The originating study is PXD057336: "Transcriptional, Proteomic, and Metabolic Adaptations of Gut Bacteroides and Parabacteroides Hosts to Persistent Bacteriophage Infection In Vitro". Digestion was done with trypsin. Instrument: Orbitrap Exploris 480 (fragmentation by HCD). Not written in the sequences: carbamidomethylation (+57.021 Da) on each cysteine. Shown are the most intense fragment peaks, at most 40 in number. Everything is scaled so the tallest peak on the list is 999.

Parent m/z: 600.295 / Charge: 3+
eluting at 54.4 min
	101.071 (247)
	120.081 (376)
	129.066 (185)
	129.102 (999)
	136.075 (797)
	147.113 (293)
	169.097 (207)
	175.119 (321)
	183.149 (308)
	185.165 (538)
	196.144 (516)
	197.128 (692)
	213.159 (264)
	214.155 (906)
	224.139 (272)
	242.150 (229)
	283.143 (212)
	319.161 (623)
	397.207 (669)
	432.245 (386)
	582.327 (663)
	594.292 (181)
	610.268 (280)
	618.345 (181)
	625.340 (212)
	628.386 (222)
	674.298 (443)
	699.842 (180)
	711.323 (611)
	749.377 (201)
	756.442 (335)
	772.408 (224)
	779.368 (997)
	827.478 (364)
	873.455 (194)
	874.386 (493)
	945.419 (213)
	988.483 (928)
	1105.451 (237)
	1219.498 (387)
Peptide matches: {"QLPIKNCAYTQCFR": "99%"}
Modified residues: only the fixed ones | Molecular formula: C78H123N23O22S2 | Monoisotopic mass: 1797.8654 Da | Bonds covered: 8 of 13 | Measured neutral mass: 1797.863 Da | Residues the ladder does not order: Q1-L2, P3-I4, T10-F13
Explained peaks: 101.07 a_1 | 120.08 imm F | 136.08 imm Y | 175.12 y_1 | 214.16 a_2 | 224.14 b_2-H2O | 242.15 b_2 | 594.29 parent-H2O 3+ | 674.30 y_10 2+ | 711.32 y_5 | 779.37 y_12 2+ | 874.39 y_6 | 945.42 y_7 | 1105.45 y_8 | 1219.50 y_9